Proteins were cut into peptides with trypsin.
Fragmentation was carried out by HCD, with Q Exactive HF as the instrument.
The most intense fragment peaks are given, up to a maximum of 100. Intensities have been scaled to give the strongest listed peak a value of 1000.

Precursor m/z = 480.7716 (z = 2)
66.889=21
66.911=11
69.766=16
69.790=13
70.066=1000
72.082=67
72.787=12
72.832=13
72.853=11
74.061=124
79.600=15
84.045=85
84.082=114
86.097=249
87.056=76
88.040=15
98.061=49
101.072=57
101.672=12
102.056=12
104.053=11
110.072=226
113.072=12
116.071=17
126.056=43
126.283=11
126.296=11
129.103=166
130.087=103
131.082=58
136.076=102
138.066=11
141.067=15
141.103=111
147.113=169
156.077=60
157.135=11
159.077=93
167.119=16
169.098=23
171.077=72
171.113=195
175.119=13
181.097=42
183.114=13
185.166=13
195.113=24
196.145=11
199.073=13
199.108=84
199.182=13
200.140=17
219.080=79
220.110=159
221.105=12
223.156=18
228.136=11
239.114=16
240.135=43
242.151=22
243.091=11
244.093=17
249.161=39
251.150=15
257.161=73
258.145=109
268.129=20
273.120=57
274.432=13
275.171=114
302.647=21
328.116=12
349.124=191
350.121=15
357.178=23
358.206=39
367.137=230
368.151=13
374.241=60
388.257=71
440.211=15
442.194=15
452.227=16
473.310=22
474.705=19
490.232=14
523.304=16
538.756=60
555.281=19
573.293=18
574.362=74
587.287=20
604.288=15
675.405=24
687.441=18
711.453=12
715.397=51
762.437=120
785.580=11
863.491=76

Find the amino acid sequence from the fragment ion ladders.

Neutral mass 959.529 Da (precursor m/z 480.7716, 2+).

y-ion series, C-terminus onward, starting at 19.018 (water plus a proton):
y1 147.113: +128.095 = K
y2 275.171: +128.058 = Q
y3 388.257: +113.086 = L/I
y? 675.405: +287.148 = a gap that could be M + R
y? 762.437: +87.032 = S
y? 863.491: +101.054 = T
The whole peptide (MH+) lies 97.04 above the last y ion, matching P

The b ladder begins at 1.007 (a proton) and is read from the N-terminus:
b2 199.108: +198.101 = a gap that could be P + T
b? 573.293: +374.185 = unidentified residues
(MH+ - H2O) less the final b ion: 369.23 = unidentified residues

Sequence with mass gaps: PTS[287.148]LQK. Leu and Ile weigh the same, so both are written L.

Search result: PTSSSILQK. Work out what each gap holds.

Gap 287.148 -> SSI (287.148)
The whole peptide comes to 959.529 Da, against 959.529 measured.

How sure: 99%
Interpreted peaks: 70.066 immonium P | 74.061 immonium T | 84.045 immonium Q-NH3 | 84.082 immonium K-NH3 | 86.097 immonium L/I | 101.072 immonium Q | 129.103 y(1)-H2O+ | 130.087 y(1)-NH3+ | 147.113 y(1)+ | 171.113 a(2)+ | 181.097 b(2)-H2O+ | 199.108 b(2)+ | 242.151 internal LQ | 257.161 y(2)-H2O+ | 258.145 a(3)+ | 268.129 b(3)-H2O+ | 275.171 y(2)+ | 388.257 y(3)+ | 442.194 b(5)-H2O+ | 555.281 b(6)-H2O+ | 573.293 b(6)+ | 675.405 y(6)+ | 762.437 y(7)+ | 863.491 y(8)+